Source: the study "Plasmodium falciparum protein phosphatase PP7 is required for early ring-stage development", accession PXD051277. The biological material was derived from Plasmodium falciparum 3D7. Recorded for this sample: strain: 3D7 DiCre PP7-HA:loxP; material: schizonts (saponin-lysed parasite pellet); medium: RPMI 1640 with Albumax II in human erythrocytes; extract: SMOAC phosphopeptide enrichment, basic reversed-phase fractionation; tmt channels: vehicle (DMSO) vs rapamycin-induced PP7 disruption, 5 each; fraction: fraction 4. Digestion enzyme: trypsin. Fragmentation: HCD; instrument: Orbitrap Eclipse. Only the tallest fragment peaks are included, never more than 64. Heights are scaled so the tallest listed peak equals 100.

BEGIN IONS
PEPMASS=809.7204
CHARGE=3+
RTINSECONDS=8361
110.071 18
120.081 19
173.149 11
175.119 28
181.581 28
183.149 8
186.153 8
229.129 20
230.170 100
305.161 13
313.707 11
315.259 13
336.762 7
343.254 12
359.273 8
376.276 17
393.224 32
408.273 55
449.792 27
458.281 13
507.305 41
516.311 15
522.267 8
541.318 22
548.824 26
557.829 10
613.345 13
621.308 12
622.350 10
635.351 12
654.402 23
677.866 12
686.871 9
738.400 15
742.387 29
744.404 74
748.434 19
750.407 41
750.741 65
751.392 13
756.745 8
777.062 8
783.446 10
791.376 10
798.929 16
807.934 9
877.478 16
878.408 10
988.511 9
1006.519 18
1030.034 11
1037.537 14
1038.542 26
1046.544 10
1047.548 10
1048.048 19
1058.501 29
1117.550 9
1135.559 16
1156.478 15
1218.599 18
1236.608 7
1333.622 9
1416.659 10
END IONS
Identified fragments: 175.119 y1 +R, 393.224 y3 +AF, 522.267 y4 +E, 635.351 y5 +I, 748.434 y6 +L, 877.478 y7 +E, 1006.519 y8 +E, 1135.559 y9 +E, 343.254 b1 +(+229.16)-L, 408.273 b3++ +K(+229.16)D, 305.161 y2-NH3, 988.511 y8-H2O, 1117.550 y9-H2O, 1218.599 y10-H3PO4, 1333.622 y11-H3PO4, 449.792 b4-H3PO4++, 507.305 b5-H3PO4++, 791.376 b9-H3PO4++, 315.259 a1, 777.062 prec-H3PO4+++, 120.081 Imm-F, 230.170 tag ion
Ranking:
1. (+229.16)-LK(+229.16)DT(+79.97)DT(+79.97)EEELIEAFR (prob. 0.99)
Modified residues: a TMT 6/10/11-plex tag on the N-terminus, a TMT 6/10/11-plex tag on K2, phosphorylation on T4 and phosphorylation on T6
Monoisotopic mass: 2426.1425 Da
Explained intensity: 40%
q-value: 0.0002
Taxon: Plasmodium falciparum
Stretches of unproven order: K2-D3, T4-T6, A13-F14